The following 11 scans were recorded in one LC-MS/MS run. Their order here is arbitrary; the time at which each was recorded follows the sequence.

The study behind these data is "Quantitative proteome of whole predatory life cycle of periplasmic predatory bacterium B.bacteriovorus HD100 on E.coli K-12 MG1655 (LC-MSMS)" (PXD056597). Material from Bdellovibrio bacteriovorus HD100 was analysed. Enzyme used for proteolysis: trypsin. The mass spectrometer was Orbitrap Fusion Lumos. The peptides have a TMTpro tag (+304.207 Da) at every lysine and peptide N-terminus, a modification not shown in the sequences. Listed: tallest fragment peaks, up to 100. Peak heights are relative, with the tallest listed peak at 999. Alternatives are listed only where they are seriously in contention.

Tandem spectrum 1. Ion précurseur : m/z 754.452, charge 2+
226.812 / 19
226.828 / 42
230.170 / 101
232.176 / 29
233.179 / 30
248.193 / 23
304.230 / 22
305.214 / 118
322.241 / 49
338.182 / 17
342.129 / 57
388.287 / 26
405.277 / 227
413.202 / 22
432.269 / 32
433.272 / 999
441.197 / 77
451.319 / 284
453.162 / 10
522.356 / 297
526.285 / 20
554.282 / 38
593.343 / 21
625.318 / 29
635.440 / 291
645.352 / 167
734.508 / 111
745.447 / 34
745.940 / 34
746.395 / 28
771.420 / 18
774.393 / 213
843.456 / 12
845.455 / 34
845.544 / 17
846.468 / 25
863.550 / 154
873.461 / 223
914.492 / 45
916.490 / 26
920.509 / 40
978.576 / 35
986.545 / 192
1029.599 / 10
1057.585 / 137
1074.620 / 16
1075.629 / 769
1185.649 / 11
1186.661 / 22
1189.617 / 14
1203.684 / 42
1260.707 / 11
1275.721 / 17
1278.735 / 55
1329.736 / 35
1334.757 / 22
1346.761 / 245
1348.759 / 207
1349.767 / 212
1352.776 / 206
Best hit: QPDEVLAK (confidence 99%)
Peak annotations: intact tag at 305.214, internal-PDE at 342.129, a1 at 405.277, b1 at 433.272, internal-PDEV at 441.197, y1 at 451.319, y2 at 522.356, internal-PDEVL at 554.282, internal-PDEVLA at 625.318, y3 at 635.440, b3 at 645.352, y4 at 734.508, p-H2O++ at 745.447, p-NH3++ at 745.940, a4 at 746.395, b4 at 774.393, y5-H2O at 845.544, y5 at 863.550, b5 at 873.461, y6 at 978.576, b6 at 986.545, b7 at 1057.585, y7 at 1075.629
tR = 55.3 min

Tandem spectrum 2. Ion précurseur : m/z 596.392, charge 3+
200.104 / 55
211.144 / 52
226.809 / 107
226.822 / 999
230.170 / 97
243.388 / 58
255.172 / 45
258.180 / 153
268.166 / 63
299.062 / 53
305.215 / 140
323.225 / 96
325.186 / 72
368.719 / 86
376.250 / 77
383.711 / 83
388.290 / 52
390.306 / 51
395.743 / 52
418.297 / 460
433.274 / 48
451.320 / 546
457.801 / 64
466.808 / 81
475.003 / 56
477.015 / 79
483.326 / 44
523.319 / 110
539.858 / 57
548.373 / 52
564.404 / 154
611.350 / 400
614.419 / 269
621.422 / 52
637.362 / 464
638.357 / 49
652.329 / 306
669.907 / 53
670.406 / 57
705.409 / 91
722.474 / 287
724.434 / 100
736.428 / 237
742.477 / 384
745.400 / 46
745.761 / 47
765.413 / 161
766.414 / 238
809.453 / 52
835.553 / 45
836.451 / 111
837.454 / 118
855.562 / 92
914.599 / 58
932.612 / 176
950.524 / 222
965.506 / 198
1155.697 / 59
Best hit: LPVQIPLGTLK (confidence 99%)
Peak annotations: internal-PLG at 268.166, intact tag at 305.215, internal-PVQ at 325.186, a1 at 390.306, b1 at 418.297, y1 at 451.320, y6-H2O++ at 457.801, y6++ at 466.808, y2 at 564.404, b3 at 614.419, y4 at 722.474, b4 at 742.477, y5 at 835.553, b5 at 855.562, y6-H2O at 914.599, y6 at 932.612
tR = 87.5 min

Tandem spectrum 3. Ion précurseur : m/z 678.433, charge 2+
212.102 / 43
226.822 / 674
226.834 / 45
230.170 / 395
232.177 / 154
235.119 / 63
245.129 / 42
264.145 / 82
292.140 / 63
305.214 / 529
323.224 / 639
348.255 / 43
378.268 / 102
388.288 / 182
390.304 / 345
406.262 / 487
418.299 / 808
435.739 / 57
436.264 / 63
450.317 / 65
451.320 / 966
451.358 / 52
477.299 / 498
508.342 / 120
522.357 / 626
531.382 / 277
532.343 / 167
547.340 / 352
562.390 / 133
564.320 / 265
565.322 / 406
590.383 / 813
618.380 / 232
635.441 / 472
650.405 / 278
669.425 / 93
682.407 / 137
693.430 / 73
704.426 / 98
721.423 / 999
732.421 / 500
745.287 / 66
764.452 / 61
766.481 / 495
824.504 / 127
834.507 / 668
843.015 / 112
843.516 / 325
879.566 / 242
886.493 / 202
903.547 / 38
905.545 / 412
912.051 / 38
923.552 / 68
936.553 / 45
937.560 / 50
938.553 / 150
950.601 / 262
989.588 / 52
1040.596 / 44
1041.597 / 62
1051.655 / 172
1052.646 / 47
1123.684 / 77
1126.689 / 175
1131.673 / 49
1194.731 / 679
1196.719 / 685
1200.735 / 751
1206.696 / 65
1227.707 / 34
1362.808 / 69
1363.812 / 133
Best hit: TALMLAK (confidence 99%)
Peak annotations: intact tag at 305.214, a1 at 378.268, b1 at 406.262, y1 at 451.320, b2 at 477.299, y2 at 522.357, a3 at 562.390, b3 at 590.383, y3 at 635.441, p-H2O++ at 669.425, a4 at 693.430, b4 at 721.423, y4 at 766.481, b5 at 834.507, y5 at 879.566, b6 at 905.545, y6 at 950.601
tR = 68.3 min

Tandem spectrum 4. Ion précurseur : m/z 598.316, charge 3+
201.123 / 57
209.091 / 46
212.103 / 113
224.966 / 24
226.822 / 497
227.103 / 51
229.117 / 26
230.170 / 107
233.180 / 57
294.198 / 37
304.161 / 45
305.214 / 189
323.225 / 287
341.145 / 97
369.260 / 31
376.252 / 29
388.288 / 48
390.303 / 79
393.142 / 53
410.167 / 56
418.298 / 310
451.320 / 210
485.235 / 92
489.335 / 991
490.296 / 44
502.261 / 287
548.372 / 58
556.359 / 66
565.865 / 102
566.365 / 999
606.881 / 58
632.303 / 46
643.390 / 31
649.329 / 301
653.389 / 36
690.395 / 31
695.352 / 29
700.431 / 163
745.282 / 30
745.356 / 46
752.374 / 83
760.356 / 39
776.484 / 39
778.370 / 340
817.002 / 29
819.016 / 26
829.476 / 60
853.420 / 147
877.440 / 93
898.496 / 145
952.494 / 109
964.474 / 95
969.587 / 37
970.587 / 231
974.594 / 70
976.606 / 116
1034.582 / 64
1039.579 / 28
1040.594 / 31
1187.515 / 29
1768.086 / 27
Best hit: LAPNESVEFPTER (confidence 99%)
Peak annotations: internal-VE-CO at 201.123, internal-PN at 212.103, internal-VE at 229.117, y2 at 304.161, intact tag at 305.214, internal-PNE at 341.145, a1 at 390.303, b1 at 418.298, y4-NH3 at 485.235, b2 at 489.335, y4 at 502.261, y5-NH3 at 632.303, y5 at 649.329, b4 at 700.431, y6-H2O at 760.356, y6 at 778.370, b5 at 829.476, y7 at 877.440, b6-H2O at 898.496, y8 at 964.474
tR = 64.1 min

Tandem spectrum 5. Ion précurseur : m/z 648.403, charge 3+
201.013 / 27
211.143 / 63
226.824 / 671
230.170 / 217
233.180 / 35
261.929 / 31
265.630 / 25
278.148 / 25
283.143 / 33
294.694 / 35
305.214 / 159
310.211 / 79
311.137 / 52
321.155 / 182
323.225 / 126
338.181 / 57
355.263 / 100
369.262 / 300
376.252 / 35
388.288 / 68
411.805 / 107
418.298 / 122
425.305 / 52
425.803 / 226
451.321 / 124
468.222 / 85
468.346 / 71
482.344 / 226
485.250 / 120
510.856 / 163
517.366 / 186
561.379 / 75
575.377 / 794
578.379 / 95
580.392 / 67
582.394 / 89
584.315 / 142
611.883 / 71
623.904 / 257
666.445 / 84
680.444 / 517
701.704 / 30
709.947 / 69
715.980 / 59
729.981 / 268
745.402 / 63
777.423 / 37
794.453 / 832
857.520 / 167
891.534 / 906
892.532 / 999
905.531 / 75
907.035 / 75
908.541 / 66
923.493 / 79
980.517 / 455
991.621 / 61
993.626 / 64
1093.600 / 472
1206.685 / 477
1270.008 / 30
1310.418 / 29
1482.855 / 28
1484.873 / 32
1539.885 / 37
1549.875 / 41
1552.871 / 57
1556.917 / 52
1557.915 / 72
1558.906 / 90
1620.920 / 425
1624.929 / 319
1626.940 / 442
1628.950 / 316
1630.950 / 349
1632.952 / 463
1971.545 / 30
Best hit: KILGEPIVFYR (confidence 99%)
Peak annotations: internal-PI at 211.143, internal-FY-CO at 283.143, intact tag at 305.214, internal-PIV at 310.211, internal-FY at 311.137, y2-NH3 at 321.155, y2 at 338.181, b1++ at 369.262, b2++ at 425.803, y3-NH3 at 468.222, b3++ at 482.344, y3 at 485.250, b4++ at 510.856, b5++ at 575.377, y4 at 584.315, b6++ at 623.904, b7++ at 680.444, b8++ at 729.981, y6-NH3 at 777.423, y6 at 794.453, y7 at 923.493, y8 at 980.517, y9 at 1093.600, y10 at 1206.685
tR = 78.7 min

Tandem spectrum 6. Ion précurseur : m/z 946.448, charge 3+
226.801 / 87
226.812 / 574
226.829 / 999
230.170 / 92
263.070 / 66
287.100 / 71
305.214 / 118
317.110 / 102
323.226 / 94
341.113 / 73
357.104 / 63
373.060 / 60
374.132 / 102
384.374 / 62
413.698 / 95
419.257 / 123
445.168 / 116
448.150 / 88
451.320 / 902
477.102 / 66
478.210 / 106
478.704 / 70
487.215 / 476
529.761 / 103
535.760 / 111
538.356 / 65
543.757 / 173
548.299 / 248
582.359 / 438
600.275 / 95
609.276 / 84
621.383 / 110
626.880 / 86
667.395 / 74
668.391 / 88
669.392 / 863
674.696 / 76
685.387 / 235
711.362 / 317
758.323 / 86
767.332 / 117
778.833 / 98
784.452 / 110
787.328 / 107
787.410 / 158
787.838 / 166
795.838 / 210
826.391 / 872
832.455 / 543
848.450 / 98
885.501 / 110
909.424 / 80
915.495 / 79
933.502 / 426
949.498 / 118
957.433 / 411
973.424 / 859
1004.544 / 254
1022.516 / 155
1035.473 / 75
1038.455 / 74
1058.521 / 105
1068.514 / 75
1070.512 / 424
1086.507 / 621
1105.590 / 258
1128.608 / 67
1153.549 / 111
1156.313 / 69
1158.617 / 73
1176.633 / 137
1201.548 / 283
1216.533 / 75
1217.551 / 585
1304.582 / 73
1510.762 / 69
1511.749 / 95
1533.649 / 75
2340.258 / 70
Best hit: NEYDM[Oxidation]LMSNDGAATATYSMK (confidence 98%)
Peak annotations: internal-DM[Oxidation] at 263.070, internal-NDG at 287.100, intact tag at 305.214, internal-SND at 317.110, internal-SNDG at 374.132, b1 at 419.257, internal-MSND at 448.150, y1 at 451.320, b2 at 548.299, y2 at 582.359, y3 at 669.392, b3 at 711.362, b4 at 826.391, y4 at 832.455, b5-CH4SO at 909.424, y5-H2O at 915.495, y5 at 933.502, b5 at 973.424, y6 at 1004.544, b6-CH4SO at 1022.516, a6 at 1058.521, b6 at 1086.507, y7 at 1105.590, b7-CH4SO at 1153.549, y8-H2O at 1158.617, y8 at 1176.633, b7 at 1217.551, b8 at 1304.582, b10 at 1533.649
tR = 69.3 min

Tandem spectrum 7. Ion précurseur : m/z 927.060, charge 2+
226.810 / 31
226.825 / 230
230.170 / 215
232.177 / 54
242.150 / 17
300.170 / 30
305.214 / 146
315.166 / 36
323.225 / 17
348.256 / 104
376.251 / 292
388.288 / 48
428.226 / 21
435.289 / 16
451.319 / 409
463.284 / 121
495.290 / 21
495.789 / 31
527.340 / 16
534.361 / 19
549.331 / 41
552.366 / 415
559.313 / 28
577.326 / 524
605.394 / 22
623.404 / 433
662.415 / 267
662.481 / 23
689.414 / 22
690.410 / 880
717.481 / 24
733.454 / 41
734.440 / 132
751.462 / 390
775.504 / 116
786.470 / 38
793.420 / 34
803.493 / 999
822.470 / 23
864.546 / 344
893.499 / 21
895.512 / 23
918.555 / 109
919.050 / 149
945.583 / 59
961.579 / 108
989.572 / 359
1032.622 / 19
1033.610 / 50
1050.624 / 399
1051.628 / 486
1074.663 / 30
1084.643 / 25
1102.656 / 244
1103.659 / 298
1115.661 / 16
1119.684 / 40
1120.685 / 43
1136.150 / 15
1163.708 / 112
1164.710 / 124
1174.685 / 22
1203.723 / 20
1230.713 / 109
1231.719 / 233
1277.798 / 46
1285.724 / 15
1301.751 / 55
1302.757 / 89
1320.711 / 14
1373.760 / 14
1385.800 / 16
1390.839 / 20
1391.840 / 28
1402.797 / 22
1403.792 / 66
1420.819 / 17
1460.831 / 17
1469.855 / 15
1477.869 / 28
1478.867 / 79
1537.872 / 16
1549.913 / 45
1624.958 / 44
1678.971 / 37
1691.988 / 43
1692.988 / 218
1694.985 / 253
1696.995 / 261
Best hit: ASNLIWLQATK (confidence 99%)
Peak annotations: internal-LQ at 242.150, internal-IW at 300.170, intact tag at 305.214, internal-SNL at 315.166, a1 at 348.256, b1 at 376.251, internal-WLQ at 428.226, a2 at 435.289, y1 at 451.319, b2 at 463.284, y2-H2O at 534.361, a3 at 549.331, y2 at 552.366, b3-H2O at 559.313, b3 at 577.326, y3-H2O at 605.394, y3 at 623.404, a4 at 662.415, b4 at 690.410, y4-H2O at 733.454, y4-NH3 at 734.440, y4 at 751.462, b5-NH3 at 786.470, b5 at 803.493, y5 at 864.546, p-NH3++ at 918.555, p-NH3++ isotope at 919.050, a6 at 961.579, b6 at 989.572, y6-H2O at 1032.622, y6 at 1050.624, y6 isotope at 1051.628, a7 at 1074.663, b7-H2O at 1084.643, b7 at 1102.656, b7 isotope at 1103.659, y7 at 1163.708, y7 isotope at 1164.710, b8 at 1230.713, b9 at 1301.751, y9 at 1390.839, y9 isotope at 1391.840, b10 at 1402.797, y10-NH3 at 1460.831, y10 at 1477.869
tR = 81.5 min

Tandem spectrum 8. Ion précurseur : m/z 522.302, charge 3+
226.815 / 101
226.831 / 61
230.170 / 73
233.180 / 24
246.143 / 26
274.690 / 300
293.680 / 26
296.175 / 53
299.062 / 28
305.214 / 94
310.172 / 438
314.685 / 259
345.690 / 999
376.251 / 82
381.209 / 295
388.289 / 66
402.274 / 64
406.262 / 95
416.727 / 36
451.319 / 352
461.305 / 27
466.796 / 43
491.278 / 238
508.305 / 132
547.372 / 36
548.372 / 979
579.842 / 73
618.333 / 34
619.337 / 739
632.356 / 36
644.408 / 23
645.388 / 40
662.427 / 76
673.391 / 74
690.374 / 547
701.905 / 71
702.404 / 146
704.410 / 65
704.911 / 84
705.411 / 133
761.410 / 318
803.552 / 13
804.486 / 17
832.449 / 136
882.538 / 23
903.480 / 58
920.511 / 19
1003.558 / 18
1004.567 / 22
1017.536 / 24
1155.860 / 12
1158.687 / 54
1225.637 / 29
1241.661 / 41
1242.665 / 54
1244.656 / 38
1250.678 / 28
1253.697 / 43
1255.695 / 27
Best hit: ADQAAAANPK (confidence 99%)
Peak annotations: y2++ at 274.690, intact tag at 305.214, b1 at 376.251, y1 at 451.319, b2 at 491.278, y2 at 548.372, b3 at 619.337, y3-H2O at 644.408, y3-NH3 at 645.388, b4 at 690.374, b5 at 761.410, y5 at 804.486, b6 at 832.449, b7 at 903.480, b8 at 1017.536
tR = 37.5 min

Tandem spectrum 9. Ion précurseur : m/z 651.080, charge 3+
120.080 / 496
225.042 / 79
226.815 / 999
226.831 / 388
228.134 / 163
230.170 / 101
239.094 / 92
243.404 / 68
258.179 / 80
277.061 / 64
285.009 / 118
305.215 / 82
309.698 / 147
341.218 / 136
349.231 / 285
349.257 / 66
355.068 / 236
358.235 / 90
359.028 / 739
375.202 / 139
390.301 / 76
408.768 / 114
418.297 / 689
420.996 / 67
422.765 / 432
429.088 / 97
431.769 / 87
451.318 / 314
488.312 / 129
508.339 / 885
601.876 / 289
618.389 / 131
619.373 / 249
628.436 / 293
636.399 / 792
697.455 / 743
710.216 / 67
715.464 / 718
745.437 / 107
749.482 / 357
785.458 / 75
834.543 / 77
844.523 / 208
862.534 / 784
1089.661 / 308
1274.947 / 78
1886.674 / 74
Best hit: LPLSFLNLIQGK (confidence 99%)
Peak annotations: imm. F at 120.080, internal-LN at 228.134, intact tag at 305.215, internal-LNL at 341.218, internal-FLN at 375.202, a1 at 390.301, b1 at 418.297, y1 at 451.318, y2 at 508.339, y3-H2O at 618.389, y3-NH3 at 619.373, b3 at 628.436, y3 at 636.399, b4-H2O at 697.455, b4 at 715.464, y4 at 749.482, a5 at 834.543, b5-H2O at 844.523, b5 at 862.534, b7 at 1089.661
tR = 95.8 min

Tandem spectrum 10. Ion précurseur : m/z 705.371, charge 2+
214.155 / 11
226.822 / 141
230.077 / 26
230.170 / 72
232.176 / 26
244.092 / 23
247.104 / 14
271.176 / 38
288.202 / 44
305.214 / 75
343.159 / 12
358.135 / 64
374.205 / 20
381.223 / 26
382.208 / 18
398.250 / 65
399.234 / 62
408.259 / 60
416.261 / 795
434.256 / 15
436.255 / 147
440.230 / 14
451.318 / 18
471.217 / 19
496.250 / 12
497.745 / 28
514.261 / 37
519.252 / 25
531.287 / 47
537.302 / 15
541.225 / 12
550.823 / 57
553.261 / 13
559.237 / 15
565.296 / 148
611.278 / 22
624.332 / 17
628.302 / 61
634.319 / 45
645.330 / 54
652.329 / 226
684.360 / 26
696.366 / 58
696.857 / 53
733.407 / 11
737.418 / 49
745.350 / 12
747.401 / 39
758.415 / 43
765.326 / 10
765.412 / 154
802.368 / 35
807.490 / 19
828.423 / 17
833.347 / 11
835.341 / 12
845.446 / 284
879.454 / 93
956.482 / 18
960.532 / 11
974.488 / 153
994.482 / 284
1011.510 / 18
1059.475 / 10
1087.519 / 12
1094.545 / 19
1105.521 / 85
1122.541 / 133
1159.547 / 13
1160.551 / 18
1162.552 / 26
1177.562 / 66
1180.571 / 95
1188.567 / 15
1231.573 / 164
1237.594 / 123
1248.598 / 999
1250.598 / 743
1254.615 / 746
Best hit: MESINDQIR (confidence 99%)
Peak annotations: internal-ND at 230.077, internal-DQ at 244.092, y2-NH3 at 271.176, y2 at 288.202, intact tag at 305.214, internal-IND at 343.159, internal-NDQ at 358.135, y3-H2O at 398.250, y3-NH3 at 399.234, a1 at 408.259, y3 at 416.261, b1 at 436.255, internal-INDQ at 471.217, y4-NH3 at 514.261, y4 at 531.287, a2 at 537.302, b2 at 565.296, a3 at 624.332, y5-NH3 at 628.302, b3-H2O at 634.319, y5 at 645.330, b3 at 652.329, p-H2O++ at 696.366, p-NH3++ at 696.857, a4 at 737.418, b4-H2O at 747.401, y6 at 758.415, b4 at 765.412, y7-NH3 at 828.423, y7 at 845.446, b5 at 879.454, y8-H2O at 956.482, y8 at 974.488, b6 at 994.482, a7 at 1094.545, b7-NH3 at 1105.521, b7 at 1122.541
tR = 52.7 min

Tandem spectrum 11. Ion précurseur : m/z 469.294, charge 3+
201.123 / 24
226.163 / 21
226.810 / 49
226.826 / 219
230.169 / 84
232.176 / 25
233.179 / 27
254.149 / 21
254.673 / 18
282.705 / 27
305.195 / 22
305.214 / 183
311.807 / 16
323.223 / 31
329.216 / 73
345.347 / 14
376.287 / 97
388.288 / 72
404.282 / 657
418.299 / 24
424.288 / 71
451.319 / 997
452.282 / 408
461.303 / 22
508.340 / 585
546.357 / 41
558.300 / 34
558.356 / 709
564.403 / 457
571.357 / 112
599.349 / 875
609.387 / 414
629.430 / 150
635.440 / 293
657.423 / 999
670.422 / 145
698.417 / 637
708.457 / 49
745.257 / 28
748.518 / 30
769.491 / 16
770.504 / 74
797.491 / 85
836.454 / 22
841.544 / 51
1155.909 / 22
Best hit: FFVVTGK (confidence 99%)
Peak annotations: internal-VT at 201.123, y1++ at 226.163, y2++ at 254.673, y3++ at 305.195, intact tag at 305.214, a1 at 424.288, y1 at 451.319, b1 at 452.282, y2 at 508.340, a2 at 571.357, b2 at 599.349, y3 at 609.387, a3 at 670.422, b3 at 698.417, y4 at 708.457, a4 at 769.491, b4 at 797.491
Likely interfering peptide: VPGVLALK/3 at m/z 468.99, with b3 at 558.356, y2 at 564.403, y3 at 635.440, b4 at 657.423, y4 at 748.518, b5 at 770.504, b6 at 841.544
tR = 78.6 min